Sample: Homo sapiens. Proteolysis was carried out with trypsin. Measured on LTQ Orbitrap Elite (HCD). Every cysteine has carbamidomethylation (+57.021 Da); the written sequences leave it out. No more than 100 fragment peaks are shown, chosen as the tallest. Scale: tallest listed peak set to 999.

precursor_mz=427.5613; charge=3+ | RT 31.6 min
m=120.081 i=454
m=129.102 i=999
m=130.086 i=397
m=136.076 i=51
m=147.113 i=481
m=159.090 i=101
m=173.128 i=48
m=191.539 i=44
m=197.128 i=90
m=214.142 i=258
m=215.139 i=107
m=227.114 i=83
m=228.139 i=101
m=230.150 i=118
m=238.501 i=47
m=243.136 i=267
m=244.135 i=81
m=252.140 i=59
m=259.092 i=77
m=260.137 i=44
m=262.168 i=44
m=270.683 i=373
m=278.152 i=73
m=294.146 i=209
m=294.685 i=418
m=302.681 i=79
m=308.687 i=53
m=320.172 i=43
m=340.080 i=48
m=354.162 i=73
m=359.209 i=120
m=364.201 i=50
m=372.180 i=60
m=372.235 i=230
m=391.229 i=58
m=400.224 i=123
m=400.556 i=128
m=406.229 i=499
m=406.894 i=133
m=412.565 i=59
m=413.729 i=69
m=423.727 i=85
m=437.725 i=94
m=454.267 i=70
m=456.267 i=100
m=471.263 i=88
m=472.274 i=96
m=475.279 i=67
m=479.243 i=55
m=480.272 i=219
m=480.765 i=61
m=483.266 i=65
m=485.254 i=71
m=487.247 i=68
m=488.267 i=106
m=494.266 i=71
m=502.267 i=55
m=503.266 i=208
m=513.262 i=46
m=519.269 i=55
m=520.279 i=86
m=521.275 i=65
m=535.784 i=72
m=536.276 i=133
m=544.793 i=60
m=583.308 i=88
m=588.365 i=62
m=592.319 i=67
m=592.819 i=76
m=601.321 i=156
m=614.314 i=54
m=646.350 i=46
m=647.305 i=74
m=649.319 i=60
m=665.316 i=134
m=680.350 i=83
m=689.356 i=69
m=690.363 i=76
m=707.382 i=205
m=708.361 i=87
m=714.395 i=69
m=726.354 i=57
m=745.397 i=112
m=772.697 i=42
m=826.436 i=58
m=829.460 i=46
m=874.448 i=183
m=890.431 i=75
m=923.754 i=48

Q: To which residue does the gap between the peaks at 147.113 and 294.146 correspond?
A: Taking the difference yields 147.033, in agreement with methionine (M) with oxidation, residue mass 147.035.

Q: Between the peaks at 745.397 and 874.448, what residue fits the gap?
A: Spacing 129.051 -> glutamate (E), residue mass 129.043.

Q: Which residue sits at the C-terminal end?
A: Lysine, i.e. K.

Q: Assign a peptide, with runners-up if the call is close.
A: SRKMLEEIM[+15.9949]K, confident, 99%

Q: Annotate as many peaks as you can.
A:
147.113 → y1
294.146 → y2
536.276 → y4
665.316 → y5
519.269 → y8²⁺
372.235 → b3
503.266 → b4
252.140 → b4²⁺
308.687 → b5²⁺
745.397 → b6
874.448 → b7
437.725 → b7²⁺
494.266 → b8²⁺
129.102 → y1-H2O
130.086 → y1-NH3
230.150 → y2-CH4SO
472.274 → y4-CH4SO
601.321 → y5-CH4SO
647.305 → y5-H2O
227.114 → b2-NH3
243.136 → b4-H2O²⁺
364.201 → b6-H2O²⁺
485.254 → b8-H2O²⁺
475.279 → a4
406.229 → precursor-CH4SO³⁺
502.267 → internal-KMLE